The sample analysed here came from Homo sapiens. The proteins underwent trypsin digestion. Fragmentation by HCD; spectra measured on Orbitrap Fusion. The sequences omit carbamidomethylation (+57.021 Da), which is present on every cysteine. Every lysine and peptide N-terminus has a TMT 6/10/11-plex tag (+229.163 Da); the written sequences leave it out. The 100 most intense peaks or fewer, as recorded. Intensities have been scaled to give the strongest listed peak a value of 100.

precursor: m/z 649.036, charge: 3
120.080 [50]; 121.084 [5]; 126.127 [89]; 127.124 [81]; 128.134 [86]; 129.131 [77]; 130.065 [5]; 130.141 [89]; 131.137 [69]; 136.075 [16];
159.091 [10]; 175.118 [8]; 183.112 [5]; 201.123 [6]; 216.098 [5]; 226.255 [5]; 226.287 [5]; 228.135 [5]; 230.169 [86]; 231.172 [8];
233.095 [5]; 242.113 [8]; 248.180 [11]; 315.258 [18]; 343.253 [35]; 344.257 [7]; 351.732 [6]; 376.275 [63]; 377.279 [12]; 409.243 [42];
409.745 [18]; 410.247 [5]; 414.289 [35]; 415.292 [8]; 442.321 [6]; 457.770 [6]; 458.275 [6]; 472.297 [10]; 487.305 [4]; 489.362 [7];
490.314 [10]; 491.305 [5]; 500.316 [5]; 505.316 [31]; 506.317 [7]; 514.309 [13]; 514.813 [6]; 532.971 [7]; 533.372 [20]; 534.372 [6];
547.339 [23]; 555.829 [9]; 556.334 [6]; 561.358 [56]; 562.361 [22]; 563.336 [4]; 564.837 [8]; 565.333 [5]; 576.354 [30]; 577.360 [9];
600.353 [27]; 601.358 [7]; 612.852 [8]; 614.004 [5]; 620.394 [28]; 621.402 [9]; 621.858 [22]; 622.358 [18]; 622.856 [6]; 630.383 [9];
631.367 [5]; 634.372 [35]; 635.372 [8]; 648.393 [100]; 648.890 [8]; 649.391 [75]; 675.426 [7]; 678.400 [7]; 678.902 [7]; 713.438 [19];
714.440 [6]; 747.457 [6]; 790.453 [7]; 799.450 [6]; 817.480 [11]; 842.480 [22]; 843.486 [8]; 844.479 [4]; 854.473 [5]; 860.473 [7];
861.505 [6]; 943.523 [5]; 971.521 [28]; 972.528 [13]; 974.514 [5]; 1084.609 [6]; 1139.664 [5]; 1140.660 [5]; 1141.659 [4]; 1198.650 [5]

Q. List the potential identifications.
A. LEQLEELNLSGNK, probability 99%

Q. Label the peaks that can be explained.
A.
| m/z | ion |
|---|---|
| 126.127 | tag reporter |
| 130.141 | tag reporter |
| 230.169 | cleaved tag |
| 128.134 | tag reporter |
| 127.124 | tag reporter |
| 129.131 | tag reporter |
| 131.137 | tag reporter |
| 376.275 | y1 |
| 634.372 | y4 |
| 343.253 | b1 |
| 971.521 | b6 |
| 600.353 | b3 |
| 547.339 | y3 |
| 842.480 | b5 |
| 713.438 | b4 |
| 315.258 | a1 |
| 972.528 | b6 M+1 |
| 377.279 | y1 M+1 |
| 490.314 | y2 |
| 472.297 | b2 |
| 843.486 | b5 M+1 |
| 635.372 | y4 M+1 |
| 231.172 | cleaved tag M+1 |
| 344.257 | b1 M+1 |
| 601.358 | b3 M+1 |
| 1084.609 | b7 |
| 747.457 | y5 |
| 714.440 | b4 M+1 |
| 861.505 | y6 |
| 943.523 | a6 |
| 1198.650 | b8 |
| 844.479 | y6-NH3 |

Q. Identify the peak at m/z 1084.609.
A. The ion observed at m/z 1084.609 is b7. It represents the first 7 residues (LEQLEEL), charge 1+.

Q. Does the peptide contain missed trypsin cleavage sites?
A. No missed cleavages.

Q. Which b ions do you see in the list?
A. b1, b2, b3, b4, b5, b6, b7 and b8.